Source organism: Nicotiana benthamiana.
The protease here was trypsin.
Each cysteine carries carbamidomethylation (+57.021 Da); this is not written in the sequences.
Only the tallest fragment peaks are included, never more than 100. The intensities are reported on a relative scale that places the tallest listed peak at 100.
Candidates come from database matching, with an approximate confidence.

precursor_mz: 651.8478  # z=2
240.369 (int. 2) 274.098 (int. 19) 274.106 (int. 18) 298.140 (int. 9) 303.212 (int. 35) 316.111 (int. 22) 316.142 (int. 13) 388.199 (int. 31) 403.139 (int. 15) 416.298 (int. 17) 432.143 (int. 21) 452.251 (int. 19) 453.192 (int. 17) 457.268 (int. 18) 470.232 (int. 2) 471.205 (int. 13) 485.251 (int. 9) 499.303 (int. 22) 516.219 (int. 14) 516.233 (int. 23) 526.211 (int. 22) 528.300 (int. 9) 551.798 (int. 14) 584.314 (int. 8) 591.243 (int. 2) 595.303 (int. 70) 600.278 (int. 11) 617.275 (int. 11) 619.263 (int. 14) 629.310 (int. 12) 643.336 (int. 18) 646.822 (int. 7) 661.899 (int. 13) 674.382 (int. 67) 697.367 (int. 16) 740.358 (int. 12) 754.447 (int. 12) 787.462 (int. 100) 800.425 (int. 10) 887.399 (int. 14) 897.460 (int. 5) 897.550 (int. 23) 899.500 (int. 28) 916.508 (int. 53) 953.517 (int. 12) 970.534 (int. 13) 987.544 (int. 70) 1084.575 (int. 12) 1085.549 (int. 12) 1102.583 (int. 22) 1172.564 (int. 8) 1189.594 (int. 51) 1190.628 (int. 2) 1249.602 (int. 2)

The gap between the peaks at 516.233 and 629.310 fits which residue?
The peaks are 113.077 apart, matching leucine or isoleucine (L/I) with residue mass 113.084.

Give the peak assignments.
- 303.212: y2
- 416.298: y3
- 674.382: y5
- 787.462: y6
- 916.508: y7
- 987.544: y8
- 1102.583: y9
- 551.798: y9^2
- 1189.594: y10
- 595.303: y10^2
- 516.233: b5
- 629.310: b6
- 887.399: b8
- 899.500: y7-17
- 970.534: y8-17
- 1084.575: y9-18
- 1085.549: y9-17
- 1172.564: y10-17
- 298.140: b3-18
- 740.358: b7-18
- 643.336: precursor-17^2
- 316.111: internal DAE

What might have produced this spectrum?
LSDAELEELKR (almost certain, 99%)